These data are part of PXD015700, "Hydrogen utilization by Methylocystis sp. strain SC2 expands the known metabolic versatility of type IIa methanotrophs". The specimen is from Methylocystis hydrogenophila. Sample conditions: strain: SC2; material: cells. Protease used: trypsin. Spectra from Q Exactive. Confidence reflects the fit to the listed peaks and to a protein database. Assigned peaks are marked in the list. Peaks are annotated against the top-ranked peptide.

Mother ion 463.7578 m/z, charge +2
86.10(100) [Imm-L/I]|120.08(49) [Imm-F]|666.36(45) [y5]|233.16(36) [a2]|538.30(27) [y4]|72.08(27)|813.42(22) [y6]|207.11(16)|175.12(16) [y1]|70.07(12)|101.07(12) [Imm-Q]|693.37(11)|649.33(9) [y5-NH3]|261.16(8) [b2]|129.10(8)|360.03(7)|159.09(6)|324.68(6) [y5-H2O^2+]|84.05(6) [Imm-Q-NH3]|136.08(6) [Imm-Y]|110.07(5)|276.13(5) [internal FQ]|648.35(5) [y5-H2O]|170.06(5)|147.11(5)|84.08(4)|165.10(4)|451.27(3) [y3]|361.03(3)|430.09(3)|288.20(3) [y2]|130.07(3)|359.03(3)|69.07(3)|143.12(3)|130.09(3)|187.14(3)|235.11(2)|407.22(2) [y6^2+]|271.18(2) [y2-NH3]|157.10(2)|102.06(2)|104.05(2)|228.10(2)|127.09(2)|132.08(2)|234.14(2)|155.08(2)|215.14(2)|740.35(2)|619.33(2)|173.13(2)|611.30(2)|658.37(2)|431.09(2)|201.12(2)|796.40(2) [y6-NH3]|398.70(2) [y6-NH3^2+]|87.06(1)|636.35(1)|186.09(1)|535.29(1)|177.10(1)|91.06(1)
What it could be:
#1 IFQSYLR 0.99
Modified residues: none
Elemental formula: C44H67N11O11
Precursor error: -1.2 ppm
Explained intensity: 68%
Backbone bonds with an ion: 6 of 6
Source protein: ChbG/HpnK family deacetylase (EHO51_06200, A0A3G8M356)
Stretches of unproven order: none